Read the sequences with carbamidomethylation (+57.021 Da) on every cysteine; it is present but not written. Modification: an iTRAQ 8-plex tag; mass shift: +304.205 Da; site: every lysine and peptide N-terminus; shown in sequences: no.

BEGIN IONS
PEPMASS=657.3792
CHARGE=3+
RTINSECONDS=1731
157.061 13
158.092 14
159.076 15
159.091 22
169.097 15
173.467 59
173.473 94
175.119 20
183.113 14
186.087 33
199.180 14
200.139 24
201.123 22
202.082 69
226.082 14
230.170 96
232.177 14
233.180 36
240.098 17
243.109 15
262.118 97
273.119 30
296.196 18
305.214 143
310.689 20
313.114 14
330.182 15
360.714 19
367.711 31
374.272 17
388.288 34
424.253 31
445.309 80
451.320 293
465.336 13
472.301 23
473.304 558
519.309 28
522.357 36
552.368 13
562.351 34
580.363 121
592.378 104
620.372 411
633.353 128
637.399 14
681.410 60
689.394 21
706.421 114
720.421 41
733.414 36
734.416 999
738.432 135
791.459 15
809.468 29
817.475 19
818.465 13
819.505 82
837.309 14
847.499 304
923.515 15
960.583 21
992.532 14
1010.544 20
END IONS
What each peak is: 451.320 = y1; 580.363 = y2; 681.410 = y3; 738.432 = y4; 809.468 = y5; 923.515 = y6; 1010.544 = y7; 473.304 = b2; 620.372 = b3; 734.416 = b4; 847.499 = b5; 960.583 = b6; 562.351 = y2-H2O; 720.421 = y4-H2O; 360.714 = y4-H2O++; 791.459 = y5-H2O; 992.532 = y7-H2O; 374.272 = a1; 445.309 = a2; 592.378 = a3; 706.421 = a4; 819.505 = a5; 158.092 = internal-NA-CO; 159.076 = internal-GT; 183.113 = internal-IS-H2O; 186.087 = internal-NA; 201.123 = internal-IS; 202.082 = internal-SN; 243.109 = internal-NAG; 262.118 = internal-FN; 273.119 = internal-SNA; 305.214 = intact tag
Top candidate: PAFNLISNAGTEK
Confidence in the match: near certain, 99%
Mods: only the fixed ones; Molecular formula: C74[13C]14H144N22[15N]2O26; Mass error: +3.2 ppm; Explained intensity: 80%; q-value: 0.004; From protein: Nucleoporin NUP2 (NUP2, P32499); Position in protein: 414-426; Protein's organism: Saccharomyces cerevisiae; Observed mass: 1969.116 Da; Stretches of unproven order: P1-A2

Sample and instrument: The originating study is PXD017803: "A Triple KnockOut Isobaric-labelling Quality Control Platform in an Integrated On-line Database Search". The sample was obtained from Saccharomyces cerevisiae. Digestion: trypsin. Fragment ions were generated by HCD.